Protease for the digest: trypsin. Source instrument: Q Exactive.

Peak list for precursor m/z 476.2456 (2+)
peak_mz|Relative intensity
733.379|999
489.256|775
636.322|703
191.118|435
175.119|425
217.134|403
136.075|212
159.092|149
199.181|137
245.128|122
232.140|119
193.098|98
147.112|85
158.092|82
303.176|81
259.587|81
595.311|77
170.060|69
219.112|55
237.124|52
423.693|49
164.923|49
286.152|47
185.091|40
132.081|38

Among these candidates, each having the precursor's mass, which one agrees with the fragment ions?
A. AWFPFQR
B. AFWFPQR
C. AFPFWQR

The answer is AFPFWQR, option C. Ion types: b and y; matched: 2 for A, 4 for B and 6 for C.

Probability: 99%
Assignments: 175.119: y1, 303.176: y2, 489.256: y3, 636.322: y4, 733.379: y5, 219.112: b2, 158.092: y1-NH3, 286.152: y2-NH3, 191.118: a2, 217.134: internal FP-CO, 245.128: internal FP, 159.092: imm. W